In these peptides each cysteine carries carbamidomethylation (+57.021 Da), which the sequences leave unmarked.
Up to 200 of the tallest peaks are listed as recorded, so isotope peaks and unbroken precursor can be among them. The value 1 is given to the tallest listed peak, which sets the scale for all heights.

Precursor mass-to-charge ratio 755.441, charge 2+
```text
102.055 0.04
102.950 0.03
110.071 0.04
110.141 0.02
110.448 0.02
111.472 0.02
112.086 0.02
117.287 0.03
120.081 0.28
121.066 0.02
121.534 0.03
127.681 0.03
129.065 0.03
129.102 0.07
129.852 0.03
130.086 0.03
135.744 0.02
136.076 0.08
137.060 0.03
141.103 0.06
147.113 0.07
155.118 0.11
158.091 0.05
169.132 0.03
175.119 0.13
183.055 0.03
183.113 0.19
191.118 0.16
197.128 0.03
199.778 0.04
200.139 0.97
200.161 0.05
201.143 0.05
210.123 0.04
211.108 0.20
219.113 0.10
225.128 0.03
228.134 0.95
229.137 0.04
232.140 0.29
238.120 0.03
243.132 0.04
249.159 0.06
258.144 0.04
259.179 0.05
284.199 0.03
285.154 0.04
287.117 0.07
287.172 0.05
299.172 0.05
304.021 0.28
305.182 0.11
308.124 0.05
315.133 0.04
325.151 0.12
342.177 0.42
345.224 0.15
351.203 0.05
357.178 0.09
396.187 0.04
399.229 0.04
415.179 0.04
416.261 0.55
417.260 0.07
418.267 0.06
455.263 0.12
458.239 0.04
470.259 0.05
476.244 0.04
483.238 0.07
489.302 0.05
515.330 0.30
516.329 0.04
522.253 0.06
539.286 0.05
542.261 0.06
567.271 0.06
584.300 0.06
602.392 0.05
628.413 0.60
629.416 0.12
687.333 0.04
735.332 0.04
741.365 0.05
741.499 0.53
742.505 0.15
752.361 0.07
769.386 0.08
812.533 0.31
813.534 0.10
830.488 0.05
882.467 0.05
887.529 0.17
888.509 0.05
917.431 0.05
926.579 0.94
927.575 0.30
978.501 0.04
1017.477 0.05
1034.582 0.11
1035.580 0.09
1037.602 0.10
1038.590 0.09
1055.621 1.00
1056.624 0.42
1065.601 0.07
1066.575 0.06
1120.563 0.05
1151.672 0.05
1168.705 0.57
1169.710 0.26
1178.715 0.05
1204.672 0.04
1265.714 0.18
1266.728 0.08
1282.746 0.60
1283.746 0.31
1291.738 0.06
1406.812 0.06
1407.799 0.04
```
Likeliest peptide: NLNLENAILVAIGR [0.99]
Formula: C66H116N20O20
Theoretical neutral mass: 1508.8675 Da
Intensity explained: 72%
Precursor neutral mass: 1508.867 Da
Order not shown by the fragments: N1-L2
Annotated peaks: imm(E) 102.055, imm(R-17) 112.086, y1-17 158.091, y1 175.119, a2 200.139, a2 iso1 201.143, b2-18 210.123, b2-17 211.108, b2 228.134, b2 iso1 229.137, y2 232.140, int. LE 243.132, int. LVA 284.199, int. NAI 299.172, int. ENA 315.133, b3-17 325.151, b3 342.177, y3 345.224, int. NLE 357.178, y4 416.261, b4 455.263, int. LNLE 470.259, y5 515.330, y5 iso1 516.329, b5 584.300, y6 628.413, y6 iso1 629.416, y7 741.499, y7 iso1 742.505, b7-17 752.361, b7 769.386, y8 812.533, y8 iso1 813.534, b8 882.467, y9 926.579, y9 iso1 927.575, y10-18 1037.602, y10-17 1038.590, y10 1055.621, y10 iso1 1056.624, y11-17 1151.672, y11 1168.705, y11 iso1 1169.710, y12-17 1265.714, y12 1282.746, y12 iso1 1283.746
Probably co-isolated: AFSGLFGDIIAISAK/2 at m/z 755.42, with y1 147.113, b2 219.113, y3 305.182, y4 418.267, y5 489.302, y10 1034.582

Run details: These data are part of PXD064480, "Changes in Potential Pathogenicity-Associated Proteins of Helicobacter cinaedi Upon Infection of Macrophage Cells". The sample was obtained from Helicobacter cinaedi CCUG 18818 = ATCC BAA-847. Sample conditions: strain: ATCC BAA-847. The protein sample was treated with trypsin for digestion. The mass spectrometer used for acquisition was Q Exactive HF.